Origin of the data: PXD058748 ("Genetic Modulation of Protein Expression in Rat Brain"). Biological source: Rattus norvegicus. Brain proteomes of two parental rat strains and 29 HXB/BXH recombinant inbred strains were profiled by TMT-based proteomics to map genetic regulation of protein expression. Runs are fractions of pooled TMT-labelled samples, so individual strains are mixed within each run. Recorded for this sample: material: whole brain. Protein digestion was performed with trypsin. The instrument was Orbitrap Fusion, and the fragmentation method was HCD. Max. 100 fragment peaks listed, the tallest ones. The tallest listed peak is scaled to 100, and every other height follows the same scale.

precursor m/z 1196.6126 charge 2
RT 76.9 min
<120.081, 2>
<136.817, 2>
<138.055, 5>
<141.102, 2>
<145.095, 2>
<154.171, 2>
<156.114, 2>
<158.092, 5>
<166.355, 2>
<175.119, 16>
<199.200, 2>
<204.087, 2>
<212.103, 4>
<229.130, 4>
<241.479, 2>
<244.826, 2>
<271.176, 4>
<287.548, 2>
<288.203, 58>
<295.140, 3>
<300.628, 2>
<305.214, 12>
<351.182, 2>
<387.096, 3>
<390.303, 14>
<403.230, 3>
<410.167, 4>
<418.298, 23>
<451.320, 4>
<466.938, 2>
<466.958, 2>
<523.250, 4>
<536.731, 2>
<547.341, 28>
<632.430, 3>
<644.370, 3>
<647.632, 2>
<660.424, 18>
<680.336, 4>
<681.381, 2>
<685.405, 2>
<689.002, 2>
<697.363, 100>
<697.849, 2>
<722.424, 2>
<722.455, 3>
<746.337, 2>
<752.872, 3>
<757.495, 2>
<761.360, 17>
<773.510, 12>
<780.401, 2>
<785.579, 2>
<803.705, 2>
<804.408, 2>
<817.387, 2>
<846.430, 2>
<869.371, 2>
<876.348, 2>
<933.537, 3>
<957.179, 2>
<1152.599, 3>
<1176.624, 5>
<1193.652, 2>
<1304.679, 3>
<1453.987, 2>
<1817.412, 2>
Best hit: (tmtpro)-IELLC(cam)QDQVLDPNM(ox)DLR, high
Error: +0.3 ppm | Matched intensity: 74% | Cleavages seen: 11 of 16 | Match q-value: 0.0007 | Protein match: WD repeat-containing protein 48 (Wdr48, A6I3Y0) | Species: Rattus norvegicus | Neutral mass: 2391.211 Da
Fragment matches: 158.092 -> y1-NH3, 175.119 -> y1, 212.103 -> int(PN), 271.176 -> y2-NH3, 288.203 -> y2, 305.214 -> tag ion, 390.303 -> a1, 403.230 -> y3, 418.298 -> b1, 547.341 -> b2, 632.430 -> a3, 660.424 -> b3, 697.363 -> y6-CH4SO, 761.360 -> y6, 773.510 -> b4, 933.537 -> b5, 1152.599 -> y10-CH4SO, 1176.624 -> b7, 1304.679 -> b8